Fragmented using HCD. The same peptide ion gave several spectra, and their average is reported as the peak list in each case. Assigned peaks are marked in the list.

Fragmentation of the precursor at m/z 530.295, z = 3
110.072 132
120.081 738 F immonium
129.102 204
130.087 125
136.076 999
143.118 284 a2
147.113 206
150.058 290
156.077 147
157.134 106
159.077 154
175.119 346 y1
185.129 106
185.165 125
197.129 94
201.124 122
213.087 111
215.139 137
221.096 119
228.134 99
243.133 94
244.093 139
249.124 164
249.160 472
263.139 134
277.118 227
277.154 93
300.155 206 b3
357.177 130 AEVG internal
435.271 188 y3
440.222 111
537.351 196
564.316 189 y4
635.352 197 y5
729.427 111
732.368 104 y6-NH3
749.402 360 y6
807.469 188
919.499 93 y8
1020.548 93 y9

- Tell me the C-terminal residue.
  Arginine, i.e. R.

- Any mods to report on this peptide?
  No, nothing to report.

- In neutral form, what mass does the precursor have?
  The expression (m/z − 1.00728) × 3 evaluates to 1587.863 Da.

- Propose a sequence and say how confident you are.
  VAEVGITGLNAEFLR, secure

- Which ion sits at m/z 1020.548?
  What appears at m/z 1020.548 is y9, namely the last 9 residues (TGLNAEFLR), charge 1+.

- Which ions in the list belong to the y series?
  y1, y3, y4, y5, y6, y8 and y9.

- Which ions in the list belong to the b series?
  b3.